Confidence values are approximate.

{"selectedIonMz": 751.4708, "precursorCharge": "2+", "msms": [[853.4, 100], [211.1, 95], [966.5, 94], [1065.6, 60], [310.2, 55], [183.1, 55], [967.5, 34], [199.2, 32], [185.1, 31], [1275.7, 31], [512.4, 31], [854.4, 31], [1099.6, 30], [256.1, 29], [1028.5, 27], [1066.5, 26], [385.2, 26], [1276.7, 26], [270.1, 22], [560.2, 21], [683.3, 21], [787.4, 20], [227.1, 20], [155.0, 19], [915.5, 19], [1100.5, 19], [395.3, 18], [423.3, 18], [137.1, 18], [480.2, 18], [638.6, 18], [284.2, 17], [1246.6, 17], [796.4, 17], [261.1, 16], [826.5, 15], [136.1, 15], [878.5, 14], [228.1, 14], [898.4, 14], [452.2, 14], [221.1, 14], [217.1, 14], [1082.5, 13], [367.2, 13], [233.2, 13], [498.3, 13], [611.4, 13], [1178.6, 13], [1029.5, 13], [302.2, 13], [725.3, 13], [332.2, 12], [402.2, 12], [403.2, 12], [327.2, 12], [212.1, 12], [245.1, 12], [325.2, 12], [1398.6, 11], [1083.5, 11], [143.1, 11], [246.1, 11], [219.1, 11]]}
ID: LIPLVLGLQEQLR[+10.0083]
Match confidence: 99%
Modifications: a heavy SILAC label on R13 | Theoretical neutral mass: 1500.9267 Da | Protein: Importin-13 (IPO13, O94829) | Residues: 282-294 | Neutral mass: 1500.927 Da
Marked peaks: y1 at 185.1, a2 at 199.2, b2 at 227.1, y11++ at 638.6, y5 at 683.3, y6 at 796.4, y7 at 853.4, y7 isotope at 854.4, y8 at 966.5, y8 isotope at 967.5, y9 at 1065.6, y9 isotope at 1066.5, y10 at 1178.6, y11 at 1275.7, y11 isotope at 1276.7

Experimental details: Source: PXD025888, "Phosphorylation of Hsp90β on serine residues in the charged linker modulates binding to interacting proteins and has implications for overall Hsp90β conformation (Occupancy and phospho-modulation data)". Sampled organism(s): Homo sapiens. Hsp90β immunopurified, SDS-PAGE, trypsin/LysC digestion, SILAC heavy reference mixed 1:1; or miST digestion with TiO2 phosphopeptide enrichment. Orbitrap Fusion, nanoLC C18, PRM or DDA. Source instrument: Orbitrap Fusion. Low-resolution MS/MS; allow 0.5 m/z on fragment masses.